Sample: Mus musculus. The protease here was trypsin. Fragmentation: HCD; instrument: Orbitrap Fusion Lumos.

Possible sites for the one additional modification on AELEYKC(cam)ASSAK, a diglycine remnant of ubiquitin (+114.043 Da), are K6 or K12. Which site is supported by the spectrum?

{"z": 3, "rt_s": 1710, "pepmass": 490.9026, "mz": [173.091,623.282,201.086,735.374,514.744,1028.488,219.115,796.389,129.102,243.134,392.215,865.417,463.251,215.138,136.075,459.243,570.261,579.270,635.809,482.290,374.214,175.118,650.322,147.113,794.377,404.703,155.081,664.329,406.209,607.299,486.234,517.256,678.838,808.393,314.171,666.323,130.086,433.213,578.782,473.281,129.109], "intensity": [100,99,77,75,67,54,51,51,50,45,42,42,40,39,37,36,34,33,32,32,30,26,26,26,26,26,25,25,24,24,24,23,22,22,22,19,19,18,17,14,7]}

Modification at K6 explains y4 at 392.215, y5 at 463.251 and y6 at 623.282; modification at K12 does not. site: K6 | peptide: AELEYK(gg)C(cam)ASSAK.

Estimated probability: 0.99
Marked peaks: 147.113: y1, 392.215: y4, 463.251: y5, 623.282: y6, 865.417: y7, 433.213: y7 2+, 1028.488: y8, 514.744: y8 2+, 579.270: y9 2+, 635.809: y10 2+, 201.086: b2, 314.171: b3, 129.102: y1-H2O, 130.086: y1-NH3, 570.261: y9-H2O 2+, 173.091: a2, 215.138: int EL-CO, 243.134: int EL, 406.209: int YK(gg), 136.075: imm. Y